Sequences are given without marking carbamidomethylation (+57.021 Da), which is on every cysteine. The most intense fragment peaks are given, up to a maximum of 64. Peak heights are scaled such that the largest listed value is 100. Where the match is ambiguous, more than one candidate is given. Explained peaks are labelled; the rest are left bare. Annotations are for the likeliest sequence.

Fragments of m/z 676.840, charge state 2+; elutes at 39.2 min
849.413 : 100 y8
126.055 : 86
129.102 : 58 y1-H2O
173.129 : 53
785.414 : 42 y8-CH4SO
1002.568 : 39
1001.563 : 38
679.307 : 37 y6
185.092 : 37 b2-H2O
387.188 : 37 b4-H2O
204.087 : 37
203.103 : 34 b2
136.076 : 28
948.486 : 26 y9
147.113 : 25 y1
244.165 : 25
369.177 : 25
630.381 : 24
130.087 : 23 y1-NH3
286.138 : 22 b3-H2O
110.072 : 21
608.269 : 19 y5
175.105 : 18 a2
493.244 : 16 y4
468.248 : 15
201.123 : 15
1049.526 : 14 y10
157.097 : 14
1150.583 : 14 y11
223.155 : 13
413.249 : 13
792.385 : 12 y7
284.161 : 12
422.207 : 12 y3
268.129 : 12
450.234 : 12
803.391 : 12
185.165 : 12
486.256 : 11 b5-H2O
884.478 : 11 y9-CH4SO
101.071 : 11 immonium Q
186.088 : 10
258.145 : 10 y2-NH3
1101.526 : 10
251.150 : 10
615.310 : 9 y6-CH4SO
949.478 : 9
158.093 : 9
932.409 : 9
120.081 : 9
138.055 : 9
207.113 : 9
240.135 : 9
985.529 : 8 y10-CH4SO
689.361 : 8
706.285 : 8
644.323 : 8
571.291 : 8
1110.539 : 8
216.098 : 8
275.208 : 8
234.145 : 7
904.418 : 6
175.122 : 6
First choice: TTTTVGLADAM[Oxidation]QK - 0.99
Molecular formula: C55H97N15O22S
Calculated monoisotopic mass: 1351.6653 Da
Intensity explained: 47%
Backbone bonds with an ion: 10 of 12
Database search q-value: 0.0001
Measured neutral mass: 1351.665 Da
Order not fixed by the main ion series: M11-Q12

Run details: The protease used was trypsin.